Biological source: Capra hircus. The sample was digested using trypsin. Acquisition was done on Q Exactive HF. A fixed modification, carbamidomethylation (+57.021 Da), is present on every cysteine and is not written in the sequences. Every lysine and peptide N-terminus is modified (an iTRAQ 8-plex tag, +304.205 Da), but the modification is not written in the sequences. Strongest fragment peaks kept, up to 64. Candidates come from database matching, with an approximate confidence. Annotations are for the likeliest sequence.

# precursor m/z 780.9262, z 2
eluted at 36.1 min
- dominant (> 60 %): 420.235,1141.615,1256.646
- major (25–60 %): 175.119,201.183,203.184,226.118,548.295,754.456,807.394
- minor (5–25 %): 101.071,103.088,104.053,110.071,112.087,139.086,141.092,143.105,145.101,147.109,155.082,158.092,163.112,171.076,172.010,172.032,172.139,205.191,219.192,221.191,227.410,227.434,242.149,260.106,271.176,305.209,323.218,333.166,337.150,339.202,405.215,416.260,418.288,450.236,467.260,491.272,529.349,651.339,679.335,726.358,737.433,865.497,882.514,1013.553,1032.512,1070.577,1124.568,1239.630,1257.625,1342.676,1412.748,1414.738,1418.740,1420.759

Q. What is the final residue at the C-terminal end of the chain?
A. Arginine, i.e. R.

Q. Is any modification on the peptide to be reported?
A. No reportable modification.

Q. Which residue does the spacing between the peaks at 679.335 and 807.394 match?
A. A difference of 128.059 is observed; it matches glutamine (Q), residue mass 128.059.

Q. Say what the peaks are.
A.
b1: 420.235
y10: 1141.615
y1: 175.119
b5: 807.394
y6: 754.456
internal-QP: 226.118
b3: 548.295
y9: 1070.577
internal-QPQL: 467.260
b4: 679.335
internal-PQL: 339.202
immonium Q: 101.071
b2: 491.272
y6-NH3: 737.433
b7: 1032.512
intact tag: 305.209
y1-NH3: 158.092
immonium M: 104.053
y7: 882.514
a4: 651.339
y2-NH3: 271.176
y4: 529.349
y7-NH3: 865.497
internal-QL: 242.149
immonium R-NH3: 112.087
y3: 416.260
y10-NH3: 1124.568
internal-MQ: 260.106
y8: 1013.553

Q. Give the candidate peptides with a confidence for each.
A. {"DAGMQPQLQIR": "99%"}

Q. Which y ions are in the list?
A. y1, y3, y4, y6, y7, y8, y9 and y10.

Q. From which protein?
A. Hypoxia up-regulated protein 1 (A0A8C2R972), residues 303 to 313 (other genes whose proteins hold it: 6).